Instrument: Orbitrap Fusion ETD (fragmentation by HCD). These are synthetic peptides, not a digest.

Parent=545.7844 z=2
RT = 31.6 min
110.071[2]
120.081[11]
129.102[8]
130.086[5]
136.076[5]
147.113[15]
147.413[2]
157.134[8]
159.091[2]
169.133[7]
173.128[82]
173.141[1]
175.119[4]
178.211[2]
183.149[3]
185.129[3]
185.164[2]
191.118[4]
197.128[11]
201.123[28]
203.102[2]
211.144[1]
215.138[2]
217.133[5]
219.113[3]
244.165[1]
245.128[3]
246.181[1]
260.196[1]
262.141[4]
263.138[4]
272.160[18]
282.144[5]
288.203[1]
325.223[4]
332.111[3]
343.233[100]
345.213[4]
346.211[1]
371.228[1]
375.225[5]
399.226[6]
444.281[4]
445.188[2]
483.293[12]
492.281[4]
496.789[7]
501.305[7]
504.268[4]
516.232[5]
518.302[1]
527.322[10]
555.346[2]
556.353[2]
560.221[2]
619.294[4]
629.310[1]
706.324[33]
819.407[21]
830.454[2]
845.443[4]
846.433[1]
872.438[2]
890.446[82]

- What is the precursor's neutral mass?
  1089.554 Da = 2 × (m/z − 1.00728).

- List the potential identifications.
  * SIAISDELDK - secure

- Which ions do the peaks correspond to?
  129.102 = y1-H2O, 130.086 = y1-NH3, 147.113 = y1, 157.134 = int. IA-CO, 173.128 = a2, 185.129 = int. IA, 201.123 = b2, 244.165 = a3, 262.141 = y2, 272.160 = b3, 332.111 = int. SDE, 375.225 = y3, 445.188 = int. ISDE, 504.268 = y4, 619.294 = y5, 706.324 = y6, 819.407 = y7, 872.438 = y8-H2O, 890.446 = y8

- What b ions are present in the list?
  b2 and b3.

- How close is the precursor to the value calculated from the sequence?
  -1.0 ppm, based on a calculated m/z of 545.7850.

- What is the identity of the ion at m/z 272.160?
  The annotation at m/z 272.160 is b3, which stands for the first 3 residues (SIA), charge 1+.